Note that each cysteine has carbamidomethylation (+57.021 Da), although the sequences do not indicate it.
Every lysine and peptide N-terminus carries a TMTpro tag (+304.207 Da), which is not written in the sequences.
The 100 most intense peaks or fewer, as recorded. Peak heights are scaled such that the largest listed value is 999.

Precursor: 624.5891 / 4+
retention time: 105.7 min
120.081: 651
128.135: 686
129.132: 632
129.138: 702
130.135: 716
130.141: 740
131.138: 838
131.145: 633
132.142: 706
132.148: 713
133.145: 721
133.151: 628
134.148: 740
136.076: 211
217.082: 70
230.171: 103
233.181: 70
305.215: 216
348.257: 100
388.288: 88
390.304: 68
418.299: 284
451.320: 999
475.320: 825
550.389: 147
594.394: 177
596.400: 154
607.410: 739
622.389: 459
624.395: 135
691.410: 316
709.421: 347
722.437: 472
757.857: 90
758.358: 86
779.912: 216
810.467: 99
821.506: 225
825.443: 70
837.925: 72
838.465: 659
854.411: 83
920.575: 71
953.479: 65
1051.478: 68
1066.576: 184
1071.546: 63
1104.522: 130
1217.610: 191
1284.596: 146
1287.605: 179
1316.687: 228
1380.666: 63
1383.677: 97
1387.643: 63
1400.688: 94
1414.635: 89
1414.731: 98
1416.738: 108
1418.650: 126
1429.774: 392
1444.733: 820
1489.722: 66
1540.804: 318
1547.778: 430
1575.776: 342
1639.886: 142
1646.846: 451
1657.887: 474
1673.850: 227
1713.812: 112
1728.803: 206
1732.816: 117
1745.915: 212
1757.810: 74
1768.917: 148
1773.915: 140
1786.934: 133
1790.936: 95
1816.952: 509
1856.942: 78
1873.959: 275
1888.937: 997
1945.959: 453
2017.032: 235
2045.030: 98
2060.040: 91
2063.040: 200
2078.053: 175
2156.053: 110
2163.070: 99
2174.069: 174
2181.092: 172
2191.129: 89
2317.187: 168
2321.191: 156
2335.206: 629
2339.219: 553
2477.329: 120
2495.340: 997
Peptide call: no peptide assigned

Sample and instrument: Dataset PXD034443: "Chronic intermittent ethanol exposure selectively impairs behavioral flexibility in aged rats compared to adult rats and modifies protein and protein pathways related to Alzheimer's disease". The specimen is from Rattus norvegicus. Protease: trypsin. The spectra were recorded on Q Exactive HF.